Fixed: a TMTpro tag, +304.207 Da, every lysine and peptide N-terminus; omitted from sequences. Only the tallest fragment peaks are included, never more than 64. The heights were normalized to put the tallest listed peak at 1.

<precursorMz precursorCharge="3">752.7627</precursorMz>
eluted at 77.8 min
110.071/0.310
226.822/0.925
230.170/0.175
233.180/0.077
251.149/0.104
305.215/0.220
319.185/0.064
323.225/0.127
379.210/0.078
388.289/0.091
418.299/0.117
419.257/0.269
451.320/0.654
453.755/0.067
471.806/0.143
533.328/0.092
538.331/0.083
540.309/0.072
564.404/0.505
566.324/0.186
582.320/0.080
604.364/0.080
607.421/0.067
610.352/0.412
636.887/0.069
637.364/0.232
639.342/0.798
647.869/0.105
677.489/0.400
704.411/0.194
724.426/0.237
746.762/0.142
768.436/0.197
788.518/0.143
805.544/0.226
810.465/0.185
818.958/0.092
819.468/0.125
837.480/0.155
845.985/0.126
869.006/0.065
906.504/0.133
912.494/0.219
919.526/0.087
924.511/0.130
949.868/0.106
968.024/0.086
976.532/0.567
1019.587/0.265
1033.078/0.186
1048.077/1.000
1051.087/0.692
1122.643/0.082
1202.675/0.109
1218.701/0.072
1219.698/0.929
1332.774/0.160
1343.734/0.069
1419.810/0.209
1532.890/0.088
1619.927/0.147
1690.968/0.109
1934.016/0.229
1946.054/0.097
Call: NFASLSLPGLSEERK
P(correct): 0.99
Modified residues: only the fixed ones
Error: -4.8 ppm
Backbone bonds with an ion: 10 of 14
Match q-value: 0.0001
Residues the ladder does not order: G9-E13
What each peak is: {"intact tag": 305.215, "b1+": 419.257, "y1+": 451.320, "a2+": 538.331, "b2+": 566.324, "y2+": 607.421, "y8++": 610.352, "b3+": 637.364, "precursor-H2O+++": 746.762, "y12++": 810.465, "b5-H2O+": 819.468, "b5+": 837.480, "y13++": 845.985, "b6-H2O+": 906.504, "y14++": 919.526, "b6+": 924.511, "b7-H2O+": 1019.587, "y7+": 1122.643, "y8-NH3+": 1202.675, "y8+": 1219.698, "y9+": 1332.774, "y10+": 1419.810, "y11+": 1532.890, "y12+": 1619.927, "y13+": 1690.968}

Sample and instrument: Enzymatic digestion was performed using trypsin. The instrument in this experiment was Orbitrap Fusion Lumos.